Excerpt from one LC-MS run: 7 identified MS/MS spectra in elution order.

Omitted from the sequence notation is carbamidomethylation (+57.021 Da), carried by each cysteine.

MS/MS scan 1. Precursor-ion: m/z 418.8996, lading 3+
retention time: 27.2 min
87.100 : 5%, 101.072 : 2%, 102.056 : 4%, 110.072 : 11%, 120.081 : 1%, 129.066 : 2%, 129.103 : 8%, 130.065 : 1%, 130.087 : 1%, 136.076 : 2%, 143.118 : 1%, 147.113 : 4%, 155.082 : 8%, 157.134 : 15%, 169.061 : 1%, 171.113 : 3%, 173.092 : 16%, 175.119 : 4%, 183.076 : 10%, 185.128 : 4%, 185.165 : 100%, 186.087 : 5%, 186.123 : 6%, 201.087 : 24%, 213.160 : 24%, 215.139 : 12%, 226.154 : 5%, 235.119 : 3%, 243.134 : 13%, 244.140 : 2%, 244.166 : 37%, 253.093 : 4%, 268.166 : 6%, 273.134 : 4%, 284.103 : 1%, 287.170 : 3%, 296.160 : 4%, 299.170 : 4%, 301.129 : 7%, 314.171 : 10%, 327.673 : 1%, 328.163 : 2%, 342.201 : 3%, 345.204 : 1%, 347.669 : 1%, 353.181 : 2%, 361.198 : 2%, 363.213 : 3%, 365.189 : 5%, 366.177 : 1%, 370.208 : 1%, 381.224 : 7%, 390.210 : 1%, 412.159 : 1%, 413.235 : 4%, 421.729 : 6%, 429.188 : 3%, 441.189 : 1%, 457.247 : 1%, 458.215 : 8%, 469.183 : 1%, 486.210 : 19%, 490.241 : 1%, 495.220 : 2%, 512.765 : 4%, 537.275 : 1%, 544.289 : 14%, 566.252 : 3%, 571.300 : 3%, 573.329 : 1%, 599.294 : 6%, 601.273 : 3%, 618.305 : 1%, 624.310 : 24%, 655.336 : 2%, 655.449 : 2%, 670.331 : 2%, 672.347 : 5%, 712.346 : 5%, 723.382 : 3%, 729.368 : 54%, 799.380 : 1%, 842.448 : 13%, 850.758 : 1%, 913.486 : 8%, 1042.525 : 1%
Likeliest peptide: VIEAIGQYHPK
Match probability: 99%
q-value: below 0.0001; Species: Frankia alni; Observed mass: 1253.677 Da
What each peak is: {"147.11": "y1", "244.17": "y2", "381.22": "y3", "544.29": "y4", "672.35": "y5", "729.37": "y6", "365.19": "y6++", "842.45": "y7", "421.73": "y7++", "913.49": "y8", "457.25": "y8++", "1042.53": "y9", "213.16": "b2", "342.20": "b3", "413.24": "b4", "129.10": "y1-H2O", "130.09": "y1-NH3", "226.15": "y2-H2O", "363.21": "y3-H2O", "328.16": "y5-NH3++", "712.35": "y6-NH3", "512.77": "y9-H2O++", "185.17": "a2", "143.12": "internal IG-CO", "157.13": "internal AI-CO", "171.11": "internal IG", "173.09": "internal EA-CO", "183.08": "internal EA-H2O", "185.13": "internal AI", "186.09": "internal GQ", "201.09": "internal EA", "215.14": "internal IE-CO", "235.12": "internal HP", "243.13": "internal IE", "273.13": "internal YH-CO", "296.16": "internal IEA-H2O", "299.17": "internal IGQ", "301.13": "internal YH", "314.17": "internal IEA", "370.21": "internal AIGQ", "429.19": "internal QYH", "486.21": "internal GQYH", "101.07": "imm. Q", "102.06": "imm. E", "110.07": "imm. H", "136.08": "imm. Y"}

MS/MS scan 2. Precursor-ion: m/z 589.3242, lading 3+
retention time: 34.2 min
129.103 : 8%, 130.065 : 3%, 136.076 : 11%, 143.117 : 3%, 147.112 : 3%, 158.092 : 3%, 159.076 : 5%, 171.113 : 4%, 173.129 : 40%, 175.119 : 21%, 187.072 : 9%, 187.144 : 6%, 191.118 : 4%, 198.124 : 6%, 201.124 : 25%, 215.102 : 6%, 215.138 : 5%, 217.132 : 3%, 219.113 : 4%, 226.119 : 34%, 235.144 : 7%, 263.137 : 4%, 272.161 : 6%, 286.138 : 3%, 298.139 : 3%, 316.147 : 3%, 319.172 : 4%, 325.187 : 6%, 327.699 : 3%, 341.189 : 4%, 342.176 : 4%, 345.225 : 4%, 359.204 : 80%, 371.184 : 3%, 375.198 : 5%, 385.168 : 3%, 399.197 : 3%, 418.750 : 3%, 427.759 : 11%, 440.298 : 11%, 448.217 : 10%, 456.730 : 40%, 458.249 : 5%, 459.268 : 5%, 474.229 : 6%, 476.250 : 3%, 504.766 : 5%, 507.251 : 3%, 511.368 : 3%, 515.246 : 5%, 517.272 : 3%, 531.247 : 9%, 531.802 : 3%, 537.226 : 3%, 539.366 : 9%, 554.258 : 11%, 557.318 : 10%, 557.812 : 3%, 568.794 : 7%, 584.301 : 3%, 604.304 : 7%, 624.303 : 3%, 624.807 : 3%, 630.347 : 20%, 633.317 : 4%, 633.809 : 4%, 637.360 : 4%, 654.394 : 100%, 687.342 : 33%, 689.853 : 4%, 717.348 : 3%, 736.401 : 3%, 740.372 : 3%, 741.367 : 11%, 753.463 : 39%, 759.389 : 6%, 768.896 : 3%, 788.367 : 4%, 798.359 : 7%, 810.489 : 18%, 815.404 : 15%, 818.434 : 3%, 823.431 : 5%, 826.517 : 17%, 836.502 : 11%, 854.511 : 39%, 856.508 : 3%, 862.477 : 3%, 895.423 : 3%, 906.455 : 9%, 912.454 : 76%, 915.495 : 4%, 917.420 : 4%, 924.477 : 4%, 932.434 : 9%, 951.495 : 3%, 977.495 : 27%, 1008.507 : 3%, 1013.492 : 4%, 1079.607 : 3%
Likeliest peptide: RAVIVDVTPQVNDPSR
Match probability: 99%
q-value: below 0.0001; Species: Frankia alni; Observed mass: 1764.951 Da
What each peak is: {"175.12": "y1", "359.20": "y3", "474.23": "y4", "687.34": "y6", "815.40": "y7", "912.45": "y8", "456.73": "y8++", "1013.49": "y9", "507.25": "y9++", "440.30": "b4", "539.37": "b5", "654.39": "b6", "327.70": "b6++", "753.46": "b7", "854.51": "b8", "427.76": "b8++", "158.09": "y1-NH3", "342.18": "y3-NH3", "399.20": "y7-H2O++", "895.42": "y8-NH3", "448.22": "y8-NH3++", "836.50": "b8-H2O", "418.75": "b8-H2O++", "531.80": "b10-NH3++", "511.37": "a5", "826.52": "a8", "143.12": "internal AV-CO", "171.11": "internal AV", "173.13": "internal VT-CO", "198.12": "internal PQ-CO", "201.12": "internal VT", "215.10": "internal VD", "226.12": "internal PQ", "325.19": "internal PQV", "554.26": "internal PQVND"}

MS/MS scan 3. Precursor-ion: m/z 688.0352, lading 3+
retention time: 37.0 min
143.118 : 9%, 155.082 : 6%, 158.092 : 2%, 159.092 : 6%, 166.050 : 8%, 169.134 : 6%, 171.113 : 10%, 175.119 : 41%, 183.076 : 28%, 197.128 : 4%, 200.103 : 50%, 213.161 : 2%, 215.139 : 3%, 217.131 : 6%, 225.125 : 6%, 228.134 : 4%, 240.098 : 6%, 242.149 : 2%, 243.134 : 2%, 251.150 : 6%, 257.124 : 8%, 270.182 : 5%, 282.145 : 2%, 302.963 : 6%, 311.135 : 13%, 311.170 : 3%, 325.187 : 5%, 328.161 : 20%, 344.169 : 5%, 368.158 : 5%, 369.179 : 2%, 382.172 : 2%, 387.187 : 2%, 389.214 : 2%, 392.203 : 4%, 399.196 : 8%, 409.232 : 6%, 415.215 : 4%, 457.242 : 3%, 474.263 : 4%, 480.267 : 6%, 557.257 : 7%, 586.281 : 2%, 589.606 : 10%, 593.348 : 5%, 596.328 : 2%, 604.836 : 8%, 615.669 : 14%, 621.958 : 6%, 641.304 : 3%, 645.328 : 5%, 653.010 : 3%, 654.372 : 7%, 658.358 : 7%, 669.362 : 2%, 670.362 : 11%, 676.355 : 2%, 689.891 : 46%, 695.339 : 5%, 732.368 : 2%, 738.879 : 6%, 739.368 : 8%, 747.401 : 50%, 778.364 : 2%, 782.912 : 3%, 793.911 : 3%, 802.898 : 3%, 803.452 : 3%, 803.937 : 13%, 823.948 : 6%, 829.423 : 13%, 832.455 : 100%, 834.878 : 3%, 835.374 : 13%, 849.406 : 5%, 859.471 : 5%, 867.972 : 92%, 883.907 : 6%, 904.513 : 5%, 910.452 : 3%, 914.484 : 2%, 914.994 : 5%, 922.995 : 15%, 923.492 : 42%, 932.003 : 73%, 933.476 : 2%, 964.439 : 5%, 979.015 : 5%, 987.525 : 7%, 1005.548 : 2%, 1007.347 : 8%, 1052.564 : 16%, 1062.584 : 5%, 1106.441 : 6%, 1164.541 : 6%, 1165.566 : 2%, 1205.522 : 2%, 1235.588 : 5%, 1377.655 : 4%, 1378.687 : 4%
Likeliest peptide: AQQAGIDAVRPGASFLAPHR
Match probability: 99%
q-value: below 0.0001; Species: Frankia alni; Observed mass: 2061.084 Da
What each peak is: {"175.12": "y1", "409.23": "y3", "480.27": "y4", "593.35": "y5", "1052.56": "y10", "604.84": "y11++", "654.37": "y12++", "689.89": "y13++", "747.40": "y14++", "803.94": "y15++", "832.46": "y16++", "867.97": "y17++", "932.00": "y18++", "200.10": "b2", "328.16": "b3", "399.20": "b4", "158.09": "y1-NH3", "392.20": "y3-NH3", "596.33": "y11-NH3++", "823.95": "y16-NH3++", "923.00": "y18-H2O++", "923.49": "y18-NH3++", "987.53": "y19-NH3++", "183.08": "b2-NH3", "311.14": "b3-NH3", "382.17": "b4-NH3", "782.91": "b16-H2O++", "143.12": "internal GI-CO", "155.08": "internal PG", "171.11": "internal GI", "242.15": "internal AGI", "257.12": "internal QQ"}

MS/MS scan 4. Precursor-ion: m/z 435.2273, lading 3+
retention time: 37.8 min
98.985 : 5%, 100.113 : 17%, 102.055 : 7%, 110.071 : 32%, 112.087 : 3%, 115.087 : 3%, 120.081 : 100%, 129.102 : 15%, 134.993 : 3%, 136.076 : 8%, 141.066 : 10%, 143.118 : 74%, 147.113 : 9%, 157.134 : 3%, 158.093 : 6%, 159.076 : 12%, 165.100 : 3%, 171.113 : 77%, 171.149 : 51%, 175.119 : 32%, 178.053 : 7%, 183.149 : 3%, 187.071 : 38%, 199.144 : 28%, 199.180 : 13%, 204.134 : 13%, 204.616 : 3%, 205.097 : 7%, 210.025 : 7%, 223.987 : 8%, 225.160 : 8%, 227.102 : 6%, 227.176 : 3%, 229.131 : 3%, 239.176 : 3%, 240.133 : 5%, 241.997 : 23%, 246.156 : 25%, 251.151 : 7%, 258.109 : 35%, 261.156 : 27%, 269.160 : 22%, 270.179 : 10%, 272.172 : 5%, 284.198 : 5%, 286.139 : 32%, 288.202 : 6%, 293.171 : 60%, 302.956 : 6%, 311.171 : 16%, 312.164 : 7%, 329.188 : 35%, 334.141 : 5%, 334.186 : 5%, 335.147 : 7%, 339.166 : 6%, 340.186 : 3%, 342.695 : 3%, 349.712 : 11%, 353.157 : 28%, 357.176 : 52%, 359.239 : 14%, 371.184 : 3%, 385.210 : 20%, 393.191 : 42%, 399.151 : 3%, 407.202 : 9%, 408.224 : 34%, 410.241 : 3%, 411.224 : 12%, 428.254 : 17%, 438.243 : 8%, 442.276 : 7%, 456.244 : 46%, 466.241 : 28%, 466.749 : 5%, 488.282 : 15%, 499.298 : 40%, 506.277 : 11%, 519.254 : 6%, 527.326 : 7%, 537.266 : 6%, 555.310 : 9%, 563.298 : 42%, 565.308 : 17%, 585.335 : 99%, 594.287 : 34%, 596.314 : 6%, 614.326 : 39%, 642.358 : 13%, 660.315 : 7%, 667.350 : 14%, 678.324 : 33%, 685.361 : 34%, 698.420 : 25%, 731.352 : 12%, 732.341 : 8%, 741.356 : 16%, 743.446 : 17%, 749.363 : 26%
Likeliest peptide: VVADAVADGLM[Oxidation]AR
Match probability: 99%
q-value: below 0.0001; Species: Frankia alni; Observed mass: 1302.660 Da
What each peak is: {"175.12": "y1", "246.16": "y2", "393.19": "y3", "506.28": "y4", "563.30": "y5", "678.32": "y6", "749.36": "y7", "199.14": "b2", "270.18": "b3", "385.21": "b4", "456.24": "b5", "555.31": "b6", "158.09": "y1-NH3", "229.13": "y2-NH3", "442.28": "y4-CH4SO", "499.30": "y5-CH4SO", "614.33": "y6-CH4SO", "660.32": "y6-H2O", "685.36": "y7-CH4SO", "731.35": "y7-H2O", "732.34": "y7-NH3", "594.29": "y12-NH3++", "171.15": "a2", "428.25": "a5", "258.11": "internal ADA", "286.14": "internal VAD", "357.18": "internal VADA", "112.09": "imm. R-NH3"}
Probable second peptide in the scan: SQHLVFGEFGGK/3 at m/z 435.89, with y1 147.11, y2 204.13, y3 261.16, b3 353.16, y4 408.22, b4 466.24, y5 537.27, b5 565.31, y7 741.36

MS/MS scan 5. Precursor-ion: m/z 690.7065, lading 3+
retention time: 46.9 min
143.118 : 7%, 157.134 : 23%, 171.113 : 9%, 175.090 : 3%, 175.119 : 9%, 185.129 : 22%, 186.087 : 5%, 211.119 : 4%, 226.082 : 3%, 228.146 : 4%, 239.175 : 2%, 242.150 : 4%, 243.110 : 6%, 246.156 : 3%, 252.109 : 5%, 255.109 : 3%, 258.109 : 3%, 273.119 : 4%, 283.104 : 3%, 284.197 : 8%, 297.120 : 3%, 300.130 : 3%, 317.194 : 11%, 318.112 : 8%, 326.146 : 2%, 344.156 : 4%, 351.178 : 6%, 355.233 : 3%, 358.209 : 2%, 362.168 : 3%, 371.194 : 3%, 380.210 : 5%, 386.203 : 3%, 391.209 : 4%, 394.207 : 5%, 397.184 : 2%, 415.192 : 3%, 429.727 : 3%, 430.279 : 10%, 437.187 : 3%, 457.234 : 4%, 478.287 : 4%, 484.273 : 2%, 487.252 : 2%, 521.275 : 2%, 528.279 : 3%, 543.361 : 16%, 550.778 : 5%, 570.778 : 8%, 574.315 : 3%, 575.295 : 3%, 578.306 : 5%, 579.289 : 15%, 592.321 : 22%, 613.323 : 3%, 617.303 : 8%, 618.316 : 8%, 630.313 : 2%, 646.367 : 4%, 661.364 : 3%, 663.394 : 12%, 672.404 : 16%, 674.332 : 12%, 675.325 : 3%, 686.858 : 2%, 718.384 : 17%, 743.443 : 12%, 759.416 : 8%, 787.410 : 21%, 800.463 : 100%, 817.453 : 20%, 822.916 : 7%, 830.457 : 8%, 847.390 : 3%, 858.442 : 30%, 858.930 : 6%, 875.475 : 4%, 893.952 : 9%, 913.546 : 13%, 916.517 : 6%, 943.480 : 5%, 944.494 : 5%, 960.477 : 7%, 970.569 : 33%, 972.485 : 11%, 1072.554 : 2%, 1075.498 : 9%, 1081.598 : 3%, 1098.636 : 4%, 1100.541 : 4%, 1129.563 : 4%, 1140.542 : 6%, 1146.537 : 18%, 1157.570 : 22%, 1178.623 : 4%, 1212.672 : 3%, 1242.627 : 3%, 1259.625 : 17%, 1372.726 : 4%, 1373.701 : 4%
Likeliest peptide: ARYPEGLANQGIGAELIAAR
Match probability: 99%
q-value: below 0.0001; Species: Frankia alni; Observed mass: 2069.098 Da
What each peak is: {"175.12": "y1", "246.16": "y2", "317.19": "y3", "430.28": "y4", "543.36": "y5", "672.40": "y6", "743.44": "y7", "800.46": "y8", "913.55": "y9", "970.57": "y10", "1098.64": "y11", "1212.67": "y12", "228.15": "b2", "391.21": "b3", "617.30": "b5", "674.33": "b6", "787.41": "b7", "394.21": "b7++", "858.44": "b8", "429.73": "b8++", "972.49": "b9", "1100.54": "b10", "550.78": "b10++", "1157.57": "b11", "579.29": "b11++", "1081.60": "y11-NH3", "211.12": "b2-NH3", "1140.54": "b11-NH3", "570.78": "b11-NH3++", "759.42": "a7", "830.46": "a8", "944.49": "a9", "1072.55": "a10", "143.12": "internal GL-CO", "171.11": "internal GL", "186.09": "internal AN", "242.15": "internal GLA", "243.11": "internal NQ", "258.11": "internal GAE", "300.13": "internal NQG", "371.19": "internal EGLA"}
Probable second peptide in the scan: AIVAAGGSAIIADLNDERGEK/3 at m/z 690.70, with b2 185.13, b3 284.20, b4 355.23, y5 618.32, y7 847.39, y8 960.48, y9 1075.50, y10 1146.54, y11 1259.63

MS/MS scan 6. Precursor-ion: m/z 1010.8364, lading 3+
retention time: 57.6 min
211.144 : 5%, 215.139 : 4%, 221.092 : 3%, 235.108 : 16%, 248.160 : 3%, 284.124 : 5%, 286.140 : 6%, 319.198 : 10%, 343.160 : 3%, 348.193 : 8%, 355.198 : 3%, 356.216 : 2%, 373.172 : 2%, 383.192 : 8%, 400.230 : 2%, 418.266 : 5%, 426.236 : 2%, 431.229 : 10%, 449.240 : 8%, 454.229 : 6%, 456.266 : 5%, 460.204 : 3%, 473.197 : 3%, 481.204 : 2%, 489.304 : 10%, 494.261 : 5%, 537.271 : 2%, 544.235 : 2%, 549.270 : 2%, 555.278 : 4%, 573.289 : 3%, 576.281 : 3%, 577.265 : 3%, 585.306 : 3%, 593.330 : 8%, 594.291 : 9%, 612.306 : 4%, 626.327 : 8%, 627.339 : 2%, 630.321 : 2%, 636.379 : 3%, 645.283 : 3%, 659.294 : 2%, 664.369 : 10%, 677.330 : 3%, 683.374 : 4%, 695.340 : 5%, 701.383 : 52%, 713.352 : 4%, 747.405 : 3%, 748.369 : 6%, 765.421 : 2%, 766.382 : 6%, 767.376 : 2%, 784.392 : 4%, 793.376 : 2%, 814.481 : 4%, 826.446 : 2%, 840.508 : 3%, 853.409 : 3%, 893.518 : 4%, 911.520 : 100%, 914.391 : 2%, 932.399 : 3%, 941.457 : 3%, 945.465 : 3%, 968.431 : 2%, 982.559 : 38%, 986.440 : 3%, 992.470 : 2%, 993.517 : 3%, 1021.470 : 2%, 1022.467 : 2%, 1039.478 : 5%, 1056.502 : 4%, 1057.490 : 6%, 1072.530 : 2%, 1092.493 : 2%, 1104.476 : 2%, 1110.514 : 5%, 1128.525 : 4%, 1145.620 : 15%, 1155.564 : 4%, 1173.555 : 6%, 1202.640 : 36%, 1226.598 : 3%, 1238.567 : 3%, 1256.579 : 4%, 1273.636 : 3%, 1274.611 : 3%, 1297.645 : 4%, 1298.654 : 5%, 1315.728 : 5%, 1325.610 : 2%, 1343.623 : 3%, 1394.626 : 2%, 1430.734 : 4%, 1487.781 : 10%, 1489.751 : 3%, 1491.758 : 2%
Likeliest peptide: SFLTYTASDAAQSSIGDLGYAPLPDAVATK
Match probability: 99%
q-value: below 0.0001; Species: Frankia alni; Observed mass: 3029.487 Da
What each peak is: {"248.16": "y2", "319.20": "y3", "418.27": "y4", "489.30": "y5", "701.38": "y7", "911.52": "y9", "456.27": "y9++", "982.56": "y10", "1145.62": "y11", "1202.64": "y12", "1315.73": "y13", "1487.78": "y15", "235.11": "b2", "348.19": "b3", "449.24": "b4", "612.31": "b5", "713.35": "b6", "784.39": "b7", "986.44": "b9", "1057.49": "b10", "1128.53": "b11", "1256.58": "b12", "1343.62": "b13", "683.37": "y7-H2O", "893.52": "y9-H2O", "431.23": "b4-H2O", "594.29": "b5-H2O", "695.34": "b6-H2O", "766.38": "b7-H2O", "853.41": "b8-H2O", "968.43": "b9-H2O", "1039.48": "b10-H2O", "1110.51": "b11-H2O", "1238.57": "b12-H2O", "1325.61": "b13-H2O", "211.14": "internal PL", "215.14": "internal LT", "221.09": "internal GY", "284.12": "internal PDA", "286.14": "internal IGD", "343.16": "internal GDLG", "373.17": "internal SIGD", "383.19": "internal PDAV", "454.23": "internal PDAVA", "494.26": "internal PLPDA", "555.28": "internal PDAVAT", "593.33": "internal PLPDAV"}

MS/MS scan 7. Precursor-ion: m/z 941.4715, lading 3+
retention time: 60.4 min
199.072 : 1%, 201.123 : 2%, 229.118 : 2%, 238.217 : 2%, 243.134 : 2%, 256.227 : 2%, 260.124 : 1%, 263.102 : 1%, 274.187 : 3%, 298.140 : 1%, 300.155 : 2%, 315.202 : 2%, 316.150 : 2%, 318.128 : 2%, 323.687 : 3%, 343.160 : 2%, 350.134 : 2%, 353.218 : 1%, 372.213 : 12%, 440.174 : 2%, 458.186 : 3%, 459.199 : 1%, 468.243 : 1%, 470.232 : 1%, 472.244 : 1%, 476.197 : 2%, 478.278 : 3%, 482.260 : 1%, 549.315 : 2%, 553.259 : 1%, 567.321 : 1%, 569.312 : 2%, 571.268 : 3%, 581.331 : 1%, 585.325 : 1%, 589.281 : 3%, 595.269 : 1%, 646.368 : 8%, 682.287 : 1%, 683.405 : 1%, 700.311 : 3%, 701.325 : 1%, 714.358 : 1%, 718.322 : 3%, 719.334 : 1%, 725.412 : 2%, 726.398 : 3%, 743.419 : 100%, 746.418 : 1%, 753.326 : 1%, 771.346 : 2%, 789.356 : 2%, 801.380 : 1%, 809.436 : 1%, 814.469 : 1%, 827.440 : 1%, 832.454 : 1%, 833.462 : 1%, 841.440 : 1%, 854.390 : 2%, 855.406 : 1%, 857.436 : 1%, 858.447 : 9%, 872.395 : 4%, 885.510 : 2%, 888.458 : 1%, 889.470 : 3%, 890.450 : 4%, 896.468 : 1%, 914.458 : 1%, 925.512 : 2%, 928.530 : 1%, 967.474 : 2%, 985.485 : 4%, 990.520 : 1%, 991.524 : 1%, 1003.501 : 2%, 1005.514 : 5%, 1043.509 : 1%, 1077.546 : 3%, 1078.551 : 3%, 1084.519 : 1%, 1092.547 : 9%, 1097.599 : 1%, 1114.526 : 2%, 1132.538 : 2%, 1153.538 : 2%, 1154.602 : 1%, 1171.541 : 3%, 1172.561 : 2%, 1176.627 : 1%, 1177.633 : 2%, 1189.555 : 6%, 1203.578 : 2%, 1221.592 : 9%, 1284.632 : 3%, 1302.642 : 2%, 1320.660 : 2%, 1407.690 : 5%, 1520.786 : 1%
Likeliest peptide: SATTDLEATLEGLLSVESFDPPAGFVR
Match probability: 99%
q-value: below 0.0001; Species: Frankia alni; Observed mass: 2821.393 Da
What each peak is: {"274.19": "y2", "478.28": "y4", "549.32": "y5", "646.37": "y6", "323.69": "y6++", "743.42": "y7", "372.21": "y7++", "858.45": "y8", "1005.51": "y9", "1092.55": "y10", "1221.59": "y11", "1320.66": "y12", "1407.69": "y13", "1520.79": "y14", "260.12": "b3", "476.20": "b5", "589.28": "b6", "718.32": "b7", "789.36": "b8", "1003.50": "b10", "1132.54": "b11", "1189.56": "b12", "1302.64": "b13", "726.40": "y7-NH3", "1203.58": "y11-H2O", "343.16": "b4-H2O", "458.19": "b5-H2O", "571.27": "b6-H2O", "700.31": "b7-H2O", "771.35": "b8-H2O", "872.40": "b9-H2O", "985.49": "b10-H2O", "1114.53": "b11-H2O", "1171.54": "b12-H2O", "1284.63": "b13-H2O", "201.12": "internal LS", "229.12": "internal DL", "243.13": "internal LE", "263.10": "internal FD", "298.14": "internal SVE-H2O", "300.16": "internal LEG", "316.15": "internal SVE", "318.13": "internal TTD", "350.13": "internal SFD", "569.31": "internal PPAGFV"}

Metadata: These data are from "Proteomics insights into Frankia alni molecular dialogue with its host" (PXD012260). The sample originates from Frankia alni ACN14a. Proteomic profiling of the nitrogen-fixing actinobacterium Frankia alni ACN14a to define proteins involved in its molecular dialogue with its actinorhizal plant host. Recorded for this sample: strain: ACN14a. Enzyme used for proteolysis: trypsin. These spectra were measured on Q Exactive.